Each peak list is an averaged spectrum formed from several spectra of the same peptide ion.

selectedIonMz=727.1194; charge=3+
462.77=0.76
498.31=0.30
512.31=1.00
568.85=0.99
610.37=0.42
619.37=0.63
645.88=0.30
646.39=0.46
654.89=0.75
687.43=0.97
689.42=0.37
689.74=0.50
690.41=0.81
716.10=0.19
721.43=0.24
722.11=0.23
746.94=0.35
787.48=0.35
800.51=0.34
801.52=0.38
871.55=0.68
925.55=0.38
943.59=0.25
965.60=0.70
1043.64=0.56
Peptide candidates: {"LHAVRPLHVLTAAILTAALAK": "high"}
Peak assignments: b8^2+ = 462.77, b9^2+ = 512.31, b10^2+ = 568.85, b11-18^2+ = 610.37, b11^2+ = 619.37, b12-18^2+ = 645.88, b12-18^2+ M+1 = 646.39, b12^2+ = 654.89, y7 = 687.43, y20^3+ = 689.42, b13^2+ = 690.41, precursor-17^3+ = 721.43, b14^2+ = 746.94, b7 = 787.48, y8 = 800.51, y9 = 871.55, y11 = 1043.64

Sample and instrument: Taxonomy: Zea mays. Fragmented using CID.